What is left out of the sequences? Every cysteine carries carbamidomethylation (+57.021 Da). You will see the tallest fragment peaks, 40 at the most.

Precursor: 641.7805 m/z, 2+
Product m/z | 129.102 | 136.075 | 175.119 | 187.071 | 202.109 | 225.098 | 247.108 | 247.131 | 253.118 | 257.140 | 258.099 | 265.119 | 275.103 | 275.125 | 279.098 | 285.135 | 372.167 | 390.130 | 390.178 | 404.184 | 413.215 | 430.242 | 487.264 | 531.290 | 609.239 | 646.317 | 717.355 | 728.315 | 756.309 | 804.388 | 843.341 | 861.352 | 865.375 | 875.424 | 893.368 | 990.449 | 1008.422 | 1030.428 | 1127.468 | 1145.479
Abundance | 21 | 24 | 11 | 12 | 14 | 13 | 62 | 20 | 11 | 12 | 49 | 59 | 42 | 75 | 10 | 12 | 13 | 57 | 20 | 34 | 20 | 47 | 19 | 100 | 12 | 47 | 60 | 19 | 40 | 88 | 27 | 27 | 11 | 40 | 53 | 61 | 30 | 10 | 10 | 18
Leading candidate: EYDASADTPASR (99%)
Modifications: none | Theoretical neutral mass: 1281.5473 Da | Intensity explained: 52% | Bonds covered: 8 of 11 | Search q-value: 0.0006 | Protein: Nop domain-containing protein (nol-58, O45012) | Position in protein: 424-435 | Taxon: Caenorhabditis elegans | Measured neutral mass: 1281.546 Da | Specificity: one end was not made by the enzyme
Fragment matches: 175.119 [y1], 430.242 [y4], 531.290 [y5], 646.317 [y6], 717.355 [y7], 804.388 [y8], 875.424 [y9], 990.449 [y10], 413.215 [y4-NH3], 275.103 [b2-H2O], 390.130 [b3-H2O], 265.119 [a2], 187.071 [DA internal], 279.098 [YD internal], 136.075 [Imm-Y]

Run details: Biological source: Caenorhabditis elegans. The study asks whether the disordered C-terminal domain of the synaptonemal complex protein SYP-4 carries phosphorylation sites that regulate meiotic crossovers in C. elegans. HA-tagged SYP-4 was immunoprecipitated from meiotic nuclei of synchronised young adults (three biological replicates; two trypsin-digested, one chymotrypsin-digested) and analysed for phosphosites. There are no treatment or genotype comparisons. Recorded for this sample: strain: syp-4::ha(ie29); gfp::cosa-1(meIs8); genotype: HA-tagged SYP-4, GFP-tagged COSA-1; material: meiotic nuclei from germline; time: young adult (48 hours after L1); medium: peptone-enriched nematode growth medium with E. coli OP50; treatment: bait: anti-HA antibody (SYP-4::HA); extract: anti-HA immunoprecipitation, in-gel digestion. The protease here was chymotrypsin.